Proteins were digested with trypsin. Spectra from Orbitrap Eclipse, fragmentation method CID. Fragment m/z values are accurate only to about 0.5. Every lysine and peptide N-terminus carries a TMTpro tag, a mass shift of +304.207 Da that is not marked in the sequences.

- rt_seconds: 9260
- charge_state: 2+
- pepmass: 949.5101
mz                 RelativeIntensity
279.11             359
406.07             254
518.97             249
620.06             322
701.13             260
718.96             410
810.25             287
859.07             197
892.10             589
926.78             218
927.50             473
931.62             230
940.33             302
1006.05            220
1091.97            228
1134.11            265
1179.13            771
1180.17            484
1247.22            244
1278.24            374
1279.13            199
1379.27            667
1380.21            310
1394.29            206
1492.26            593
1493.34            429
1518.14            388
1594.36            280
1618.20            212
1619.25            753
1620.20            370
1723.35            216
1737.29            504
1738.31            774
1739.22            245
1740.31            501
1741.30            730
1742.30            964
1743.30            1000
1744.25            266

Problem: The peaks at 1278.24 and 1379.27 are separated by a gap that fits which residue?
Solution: It works out to 101.03, which fits threonine (T) (residue mass 101.05).

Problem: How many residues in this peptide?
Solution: The peptide has 14 residues.

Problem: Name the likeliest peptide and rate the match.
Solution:
  TLTVSAEQLFAEER, probability 0.99

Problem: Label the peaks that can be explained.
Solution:
892.10: y7
1179.13: y10
1278.24: y11
1379.27: y12
406.07: b1
518.97: b2
620.06: b3
1247.22: b9
1394.29: b10
701.13: b4-H2O
859.07: b6-H2O
940.33: parent-H2O(2+)
1180.17: y10 13C
1279.13: y11 13C
1380.21: y12 13C

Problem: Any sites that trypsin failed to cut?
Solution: No missed sites.

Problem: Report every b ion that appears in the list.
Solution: b1, b2, b3, b9 and b10.